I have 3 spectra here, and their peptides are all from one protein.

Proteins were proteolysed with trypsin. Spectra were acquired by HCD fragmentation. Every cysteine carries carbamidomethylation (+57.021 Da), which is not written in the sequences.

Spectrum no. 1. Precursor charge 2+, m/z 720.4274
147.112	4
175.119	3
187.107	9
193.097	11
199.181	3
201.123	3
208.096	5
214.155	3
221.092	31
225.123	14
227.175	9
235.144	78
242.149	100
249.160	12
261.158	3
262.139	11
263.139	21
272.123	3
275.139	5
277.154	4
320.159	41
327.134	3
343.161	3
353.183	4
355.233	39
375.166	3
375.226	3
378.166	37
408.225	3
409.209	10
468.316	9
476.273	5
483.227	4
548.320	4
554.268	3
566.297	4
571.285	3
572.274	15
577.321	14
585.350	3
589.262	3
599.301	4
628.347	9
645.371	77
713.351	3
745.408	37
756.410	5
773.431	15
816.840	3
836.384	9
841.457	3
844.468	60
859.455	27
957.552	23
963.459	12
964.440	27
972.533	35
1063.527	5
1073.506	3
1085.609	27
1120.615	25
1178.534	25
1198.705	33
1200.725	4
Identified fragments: 147.112 = y1, 375.226 = y3, 476.273 = y4, 577.321 = y5, 745.408 = y7, 859.455 = y8, 972.533 = y9, 1085.609 = y10, 1198.705 = y11, 242.149 = b2, 355.233 = b3, 468.316 = b4, 841.457 = y8-H2O, 225.123 = b2-NH3, 214.155 = a2, 599.301 = int. PATTVE
Leading candidate: LQIIINPATTVEK
Posterior probability: 99%
Could also be: none close
Apparently also in the isolation window: GYVYIAQPPLYR/2 at m/z 720.39, with 175.119 = y1, 221.092 = b2, 320.159 = b3, 483.227 = b4, 548.320 = y4, 645.371 = y5, 773.431 = y6, 844.468 = y7, 957.552 = y8, 1120.615 = y9

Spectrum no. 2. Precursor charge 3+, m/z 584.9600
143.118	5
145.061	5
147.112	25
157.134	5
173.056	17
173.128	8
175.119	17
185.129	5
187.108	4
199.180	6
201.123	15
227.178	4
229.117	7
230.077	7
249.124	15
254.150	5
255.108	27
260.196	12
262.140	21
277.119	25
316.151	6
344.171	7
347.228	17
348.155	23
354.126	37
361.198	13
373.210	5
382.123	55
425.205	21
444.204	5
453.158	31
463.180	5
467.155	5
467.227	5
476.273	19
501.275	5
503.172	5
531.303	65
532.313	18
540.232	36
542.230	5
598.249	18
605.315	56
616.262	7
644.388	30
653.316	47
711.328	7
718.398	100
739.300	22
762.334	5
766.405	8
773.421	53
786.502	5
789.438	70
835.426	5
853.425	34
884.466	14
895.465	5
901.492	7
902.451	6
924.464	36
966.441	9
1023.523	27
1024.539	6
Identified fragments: 175.119 = y1, 361.198 = y2, 531.303 = y4, 644.388 = y5, 773.421 = y6, 901.492 = y7, 277.119 = b2, 348.155 = b3, 739.300 = b6, 344.171 = y2-NH3, 884.466 = y7-NH3, 249.124 = a2, 463.180 = int. AFED
Leading candidate: FEAFEDLQEIGIWR
Posterior probability: 99%
Could also be: none close

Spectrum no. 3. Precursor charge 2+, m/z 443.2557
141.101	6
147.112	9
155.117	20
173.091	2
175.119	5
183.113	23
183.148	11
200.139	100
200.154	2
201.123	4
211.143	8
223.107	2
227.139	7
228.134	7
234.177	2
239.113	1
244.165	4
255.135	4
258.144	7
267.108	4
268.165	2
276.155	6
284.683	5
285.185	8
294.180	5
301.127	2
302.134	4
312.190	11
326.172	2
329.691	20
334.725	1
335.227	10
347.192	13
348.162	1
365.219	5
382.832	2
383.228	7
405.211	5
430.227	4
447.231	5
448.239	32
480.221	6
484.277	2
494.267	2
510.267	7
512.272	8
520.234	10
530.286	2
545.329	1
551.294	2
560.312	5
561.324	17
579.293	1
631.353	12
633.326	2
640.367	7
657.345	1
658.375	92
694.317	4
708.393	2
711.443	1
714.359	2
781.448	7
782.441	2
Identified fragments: 147.112 = y1, 276.155 = y2, 347.192 = y3, 448.239 = y4, 561.324 = y5, 658.375 = y6, 329.691 = y6++, 228.134 = b2, 258.144 = y2-H2O, 430.227 = y4-H2O, 640.367 = y6-H2O, 200.139 = a2, 173.091 = int. TA, 183.148 = int. LP-CO, 211.143 = int. LP, 294.180 = int. PLT-H2O, 302.134 = int. TAE, 312.190 = int. PLT, 383.228 = int. PLTA, 512.272 = int. PLTAE
Leading candidate: NLPLTAEK
Posterior probability: 99%
Could also be: none close

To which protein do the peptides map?
Uncharacterized protein (B9G79_02735, A0A1Z3N573, Bdellovibrio bacteriovorus).

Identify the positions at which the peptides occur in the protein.
NLPLTAEK (140-147), LQIIINPATTVEK (546-558), FEAFEDLQEIGIWR (560-573).

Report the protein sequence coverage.
35 of the 657 residues, or 5%.